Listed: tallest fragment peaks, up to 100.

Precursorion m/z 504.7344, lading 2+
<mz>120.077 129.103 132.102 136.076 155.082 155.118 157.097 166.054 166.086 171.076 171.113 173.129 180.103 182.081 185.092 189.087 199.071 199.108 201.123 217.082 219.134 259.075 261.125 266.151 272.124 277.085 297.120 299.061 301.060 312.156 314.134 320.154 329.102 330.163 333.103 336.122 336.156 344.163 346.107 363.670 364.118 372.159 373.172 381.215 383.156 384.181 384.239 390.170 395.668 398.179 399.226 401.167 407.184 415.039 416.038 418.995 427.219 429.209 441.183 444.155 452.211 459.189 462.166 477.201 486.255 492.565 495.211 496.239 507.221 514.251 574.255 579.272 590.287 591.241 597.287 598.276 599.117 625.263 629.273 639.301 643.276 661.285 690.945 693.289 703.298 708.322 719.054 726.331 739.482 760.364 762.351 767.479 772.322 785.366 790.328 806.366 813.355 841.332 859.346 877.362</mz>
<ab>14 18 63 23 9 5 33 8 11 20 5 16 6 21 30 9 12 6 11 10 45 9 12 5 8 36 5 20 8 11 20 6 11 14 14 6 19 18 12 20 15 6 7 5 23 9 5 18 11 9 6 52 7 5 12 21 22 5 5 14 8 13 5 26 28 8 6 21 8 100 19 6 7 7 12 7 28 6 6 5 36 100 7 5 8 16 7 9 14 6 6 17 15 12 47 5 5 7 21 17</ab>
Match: SPSEIM(ox)ESL 0.99
Modified residues: oxidation on M6 | Elemental formula: C41H69N9O18S | Precursor mass error: +6.1 ppm | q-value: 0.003 | Source protein: E3 ubiquitin-protein ligase HUWE1 (HUWE1, Q7Z6Z7) | Protein positions: 235-243 | Species: Homo sapiens | Order taken from the database: S1-P2
Peak annotations:
- 132.102: y1
- 157.097: a2
- 185.092: b2
- 189.087: int. SE-CO
- 199.071: int. SE-H2O
- 201.123: y2-H2O
- 217.082: int. SE
- 219.134: y2
- 259.075: int. M(ox)E-H2O
- 261.125: int. IM(ox)
- 272.124: b3
- 277.085: int. M(ox)E
- 314.134: int. PSE
- 330.163: y3-H2O
- 346.107: int. M(ox)ES-H2O
- 364.118: int. M(ox)ES
- 372.159: int. EIM(ox)-H2O
- 373.172: a4
- 383.156: b4-H2O
- 390.170: int. EIM(ox)
- 401.167: b4
- 427.219: int. PSEI
- 477.201: y4-H2O
- 486.255: a5
- 495.211: y4
- 496.239: b5-H2O
- 514.251: b5
- 574.255: int. PSEIM(ox)
- 590.287: y5-H2O
- 597.287: b6-CH4SO
- 643.276: b6-H2O
- 661.285: b6
- 703.298: int. PSEIM(ox)E
- 726.331: b7-CH4SO
- 772.322: b7-H2O
- 790.328: b7
- 806.366: y7-H2O
- 859.346: b8-H2O
- 877.362: b8

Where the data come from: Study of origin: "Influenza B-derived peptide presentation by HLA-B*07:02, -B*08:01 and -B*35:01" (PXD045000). Organism: Homo sapiens. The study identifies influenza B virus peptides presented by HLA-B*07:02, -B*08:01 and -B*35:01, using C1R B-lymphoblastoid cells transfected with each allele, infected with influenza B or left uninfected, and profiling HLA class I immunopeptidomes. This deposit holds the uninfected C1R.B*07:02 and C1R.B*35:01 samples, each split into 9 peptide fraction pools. The sample: strain: C1R.B*35:01; material: B-lymphoblastoid cells; genotype: transfected with HLA-B*35:01; treatment: uninfected; extract: HLA class I peptides immunopurified with W6/32 antibody; fraction: pool 2. Protease: none. Instrument: Q Exactive.